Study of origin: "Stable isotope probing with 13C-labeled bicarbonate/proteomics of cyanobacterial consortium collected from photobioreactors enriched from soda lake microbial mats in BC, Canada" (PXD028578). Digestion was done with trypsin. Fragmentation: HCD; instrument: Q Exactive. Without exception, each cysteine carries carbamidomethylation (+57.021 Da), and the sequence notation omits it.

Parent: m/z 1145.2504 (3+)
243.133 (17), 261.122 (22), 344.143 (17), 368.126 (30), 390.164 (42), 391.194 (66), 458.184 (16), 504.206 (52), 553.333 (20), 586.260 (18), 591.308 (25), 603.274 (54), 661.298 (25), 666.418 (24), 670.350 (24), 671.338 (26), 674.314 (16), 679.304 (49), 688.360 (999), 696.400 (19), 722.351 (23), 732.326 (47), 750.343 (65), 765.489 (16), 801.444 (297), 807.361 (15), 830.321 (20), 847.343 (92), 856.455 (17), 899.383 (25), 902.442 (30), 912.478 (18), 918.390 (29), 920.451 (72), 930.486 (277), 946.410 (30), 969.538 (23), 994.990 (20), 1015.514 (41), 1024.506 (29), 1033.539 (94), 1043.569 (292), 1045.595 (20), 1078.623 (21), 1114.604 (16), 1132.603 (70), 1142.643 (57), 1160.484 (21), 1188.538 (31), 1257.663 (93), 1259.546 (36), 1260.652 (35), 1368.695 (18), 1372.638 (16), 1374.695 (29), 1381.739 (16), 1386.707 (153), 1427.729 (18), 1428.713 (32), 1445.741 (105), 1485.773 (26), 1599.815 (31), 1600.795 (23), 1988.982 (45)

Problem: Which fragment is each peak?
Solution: 391.194 is y3, 591.308 is y5, 688.360 is y6, 801.444 is y7, 930.486 is y8, 1043.569 is y9, 1142.643 is y10, 1257.663 is y11, 1386.707 is y12, 1485.773 is y13, 368.126 is b3, 679.304 is b6, 750.343 is b7, 807.361 is b8, 920.451 is b9, 1033.539 is b10, 1132.603 is b11, 1260.652 is b12, 1374.695 is b13, 1445.741 is b14, 670.350 is y6-H2O, 671.338 is y6-NH3, 912.478 is y8-H2O, 1368.695 is y12-H2O, 661.298 is b6-H2O, 856.455 is b9-CH4SO, 902.442 is b9-H2O, 969.538 is b10-CH4SO, 1381.739 is b14-CH4SO, 1427.729 is b14-H2O, 1428.713 is b14-NH3, 722.351 is a7, 243.133 is internal-LE, 261.122 is internal-YP, 344.143 is internal-VED, 553.333 is internal-PTLAGL

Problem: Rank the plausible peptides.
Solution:
#1 GM[Oxidation]YPTLAGLIVQNAPYDKVEDVLEIPSLSER [0.90]

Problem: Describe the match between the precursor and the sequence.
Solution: Taking 1145.2568 as the calculated m/z, the error equals -5.6 ppm.